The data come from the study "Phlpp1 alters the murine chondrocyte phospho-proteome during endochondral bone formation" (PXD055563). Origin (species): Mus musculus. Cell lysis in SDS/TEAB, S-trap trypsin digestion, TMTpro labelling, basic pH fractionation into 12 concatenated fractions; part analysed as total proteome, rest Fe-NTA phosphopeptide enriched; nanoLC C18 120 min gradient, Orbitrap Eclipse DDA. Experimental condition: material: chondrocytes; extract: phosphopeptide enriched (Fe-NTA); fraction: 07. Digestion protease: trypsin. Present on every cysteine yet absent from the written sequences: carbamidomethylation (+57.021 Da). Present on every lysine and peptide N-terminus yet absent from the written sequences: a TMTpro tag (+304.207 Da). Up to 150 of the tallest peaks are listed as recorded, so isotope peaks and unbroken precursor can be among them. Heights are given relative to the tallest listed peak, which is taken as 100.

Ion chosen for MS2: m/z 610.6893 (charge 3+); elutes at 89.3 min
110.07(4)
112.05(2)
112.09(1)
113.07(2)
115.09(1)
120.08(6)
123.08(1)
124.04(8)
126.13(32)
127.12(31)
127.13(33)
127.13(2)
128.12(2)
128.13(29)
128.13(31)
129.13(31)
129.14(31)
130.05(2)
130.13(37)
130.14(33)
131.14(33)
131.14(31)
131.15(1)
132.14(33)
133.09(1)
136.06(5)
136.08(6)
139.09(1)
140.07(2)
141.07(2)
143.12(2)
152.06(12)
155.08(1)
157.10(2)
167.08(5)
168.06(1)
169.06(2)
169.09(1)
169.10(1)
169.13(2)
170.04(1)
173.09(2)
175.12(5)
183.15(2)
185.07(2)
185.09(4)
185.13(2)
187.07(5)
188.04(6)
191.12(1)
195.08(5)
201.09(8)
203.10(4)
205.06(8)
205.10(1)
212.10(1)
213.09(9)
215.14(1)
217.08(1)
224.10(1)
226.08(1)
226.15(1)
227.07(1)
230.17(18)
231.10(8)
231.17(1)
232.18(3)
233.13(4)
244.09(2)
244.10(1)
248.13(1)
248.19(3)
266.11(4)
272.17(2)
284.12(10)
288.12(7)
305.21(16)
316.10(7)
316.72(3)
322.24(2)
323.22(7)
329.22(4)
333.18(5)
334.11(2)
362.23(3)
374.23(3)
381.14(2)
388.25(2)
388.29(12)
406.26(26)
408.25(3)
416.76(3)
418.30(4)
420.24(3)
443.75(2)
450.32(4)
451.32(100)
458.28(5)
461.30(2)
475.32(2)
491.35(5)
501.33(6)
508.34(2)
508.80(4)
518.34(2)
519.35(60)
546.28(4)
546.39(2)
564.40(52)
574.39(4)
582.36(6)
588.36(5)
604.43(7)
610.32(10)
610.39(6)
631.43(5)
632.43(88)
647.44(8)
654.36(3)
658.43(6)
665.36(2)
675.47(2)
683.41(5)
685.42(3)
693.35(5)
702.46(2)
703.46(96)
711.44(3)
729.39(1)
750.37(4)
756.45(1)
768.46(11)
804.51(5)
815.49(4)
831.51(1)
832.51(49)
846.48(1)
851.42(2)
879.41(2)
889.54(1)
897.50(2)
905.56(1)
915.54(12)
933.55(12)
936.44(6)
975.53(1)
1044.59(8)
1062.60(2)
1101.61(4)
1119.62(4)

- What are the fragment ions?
  - 451.32: y1
- 564.40: y2
- 711.44: y3
- 768.46: y4
- 897.50: y5
- 406.26: b1
- 519.35: b2
- 632.43: b3
- 703.46: b4
- 832.51: b5
- 933.55: b6
- 1062.60: b7
- 1119.62: b8
- 546.39: y2-H2O
- 647.44: y3-CH4SO
- 501.33: b2-H2O
- 915.54: b6-H2O
- 1044.59: b7-H2O
- 1101.61: b8-H2O
- 491.35: a2
- 604.43: a3
- 675.47: a4
- 804.51: a5
- 905.56: a6
- 169.06: internal-EG-H2O
- 173.09: internal-AE-CO
- 185.13: internal-LA
- 187.07: internal-EG
- 201.09: internal-AE
- 203.10: internal-ET-CO
- 205.06: internal-GM[+15.9949]
- 213.09: internal-ET-H2O
- 231.10: internal-ET
- 288.12: internal-TEG
- 316.10: internal-EGM[+15.9949]-H2O
- 334.11: internal-EGM[+15.9949]
- 305.21: intact tag
- 126.13: reporter
- 127.12: reporter
- 127.13: reporter
- 127.13: reporter
- 128.12: reporter
- 128.13: reporter
- 128.13: reporter
- 129.13: reporter
- 129.14: reporter
- 130.13: reporter
- 130.14: reporter
- 131.14: reporter
- 131.14: reporter
- 131.15: reporter
- 132.14: reporter

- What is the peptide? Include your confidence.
  - TILAETEGM[+15.9949]LK [0.99]

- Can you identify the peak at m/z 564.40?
  The ion y2 gives the peak at m/z 564.40; it corresponds to the last 2 residues (LK), charge 1+.

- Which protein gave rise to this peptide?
  Ribosome-binding protein 1 (Rrbp1, Q99PL5), residues 1332 to 1342.

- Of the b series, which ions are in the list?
  b1, b2, b3, b4, b5, b6, b7 and b8.